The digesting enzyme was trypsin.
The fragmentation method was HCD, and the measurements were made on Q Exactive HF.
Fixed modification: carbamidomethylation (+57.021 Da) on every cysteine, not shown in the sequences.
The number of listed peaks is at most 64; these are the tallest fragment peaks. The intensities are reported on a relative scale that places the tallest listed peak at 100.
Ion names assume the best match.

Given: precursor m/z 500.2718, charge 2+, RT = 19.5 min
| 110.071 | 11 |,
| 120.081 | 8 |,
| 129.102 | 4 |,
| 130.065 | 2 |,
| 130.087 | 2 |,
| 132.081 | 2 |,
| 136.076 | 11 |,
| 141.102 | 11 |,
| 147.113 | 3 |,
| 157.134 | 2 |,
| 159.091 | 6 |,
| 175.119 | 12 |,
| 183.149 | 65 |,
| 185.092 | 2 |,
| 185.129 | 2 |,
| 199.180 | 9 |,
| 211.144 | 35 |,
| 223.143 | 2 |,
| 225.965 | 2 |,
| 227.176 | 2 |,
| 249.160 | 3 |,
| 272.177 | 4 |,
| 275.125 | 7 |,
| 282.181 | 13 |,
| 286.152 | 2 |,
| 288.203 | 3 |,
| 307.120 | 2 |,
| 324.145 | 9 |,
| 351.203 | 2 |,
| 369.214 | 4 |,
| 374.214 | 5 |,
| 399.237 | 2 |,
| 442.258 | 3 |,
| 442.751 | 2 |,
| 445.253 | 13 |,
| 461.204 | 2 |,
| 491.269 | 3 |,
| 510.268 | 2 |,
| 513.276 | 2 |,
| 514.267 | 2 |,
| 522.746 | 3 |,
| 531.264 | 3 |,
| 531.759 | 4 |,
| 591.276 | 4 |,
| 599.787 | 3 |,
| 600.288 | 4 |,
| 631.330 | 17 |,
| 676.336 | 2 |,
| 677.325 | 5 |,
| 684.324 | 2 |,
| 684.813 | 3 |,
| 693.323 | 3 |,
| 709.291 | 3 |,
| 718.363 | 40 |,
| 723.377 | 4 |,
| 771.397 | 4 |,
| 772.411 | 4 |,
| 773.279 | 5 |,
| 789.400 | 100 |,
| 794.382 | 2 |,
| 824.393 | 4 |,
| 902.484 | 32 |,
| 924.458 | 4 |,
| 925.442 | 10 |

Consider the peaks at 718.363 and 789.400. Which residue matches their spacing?
They sit 71.037 apart, and that matches alanine (A) (residue mass 71.037).

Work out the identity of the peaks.
y1 175.119; y3 374.214; y4 445.253; y5 631.330; y6 718.363; y7 789.400; y8 902.484; b2 211.144; b3 282.181; b4 369.214; y2-NH3 286.152; y7-H2O 771.397; b4-H2O 351.203; a2 183.149; prec-H2O^2+ 491.269; int(LA-CO) 157.134; int(LA) 185.129; immonium W 159.091

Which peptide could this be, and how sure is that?
1. PLASWAAQR	confident

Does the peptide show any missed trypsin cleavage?
Count: 0.

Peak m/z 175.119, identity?
The identity of the m/z 175.119 peak is y1: the last residue (R), charge 1+.

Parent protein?
Acyl-coenzyme A oxidase (F2P81_002155, A0A6A4TDG2), residues 401 to 409; number of other genes with the same peptide: 2.